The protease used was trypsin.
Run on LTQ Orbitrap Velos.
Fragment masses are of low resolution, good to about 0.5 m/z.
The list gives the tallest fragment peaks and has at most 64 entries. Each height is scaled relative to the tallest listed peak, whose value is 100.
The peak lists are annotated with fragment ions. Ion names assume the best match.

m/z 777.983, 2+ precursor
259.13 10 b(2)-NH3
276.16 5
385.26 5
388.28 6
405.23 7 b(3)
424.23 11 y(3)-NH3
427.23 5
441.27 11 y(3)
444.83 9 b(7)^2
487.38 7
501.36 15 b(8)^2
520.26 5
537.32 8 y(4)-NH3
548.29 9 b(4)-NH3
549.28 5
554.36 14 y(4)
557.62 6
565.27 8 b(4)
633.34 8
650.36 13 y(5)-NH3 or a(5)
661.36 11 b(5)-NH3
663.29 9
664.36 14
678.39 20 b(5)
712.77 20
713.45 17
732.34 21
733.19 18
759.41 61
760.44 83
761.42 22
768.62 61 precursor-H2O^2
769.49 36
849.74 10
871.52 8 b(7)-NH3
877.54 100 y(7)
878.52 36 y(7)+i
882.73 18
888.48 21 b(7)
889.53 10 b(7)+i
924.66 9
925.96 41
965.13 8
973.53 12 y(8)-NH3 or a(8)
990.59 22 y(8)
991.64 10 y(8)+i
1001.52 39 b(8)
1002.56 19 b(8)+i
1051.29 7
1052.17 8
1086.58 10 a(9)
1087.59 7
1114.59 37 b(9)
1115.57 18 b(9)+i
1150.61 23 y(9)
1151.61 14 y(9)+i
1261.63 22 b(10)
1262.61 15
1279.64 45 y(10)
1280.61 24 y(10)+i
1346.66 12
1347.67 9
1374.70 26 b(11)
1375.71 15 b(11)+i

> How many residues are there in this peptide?
12 residues long.

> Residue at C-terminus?
Arginine, R.

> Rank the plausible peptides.
LR[Label:13C(6)]EC[Carbamidomethyl]LPLIIFLR[Label:13C(6)] [confident, 99%]

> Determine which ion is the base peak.
Ion y(7) is the peak at m/z 877.54: the last 7 residues (PLIIFLR), charge 1+.

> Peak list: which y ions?
y3, y4, y7, y8, y9 and y10.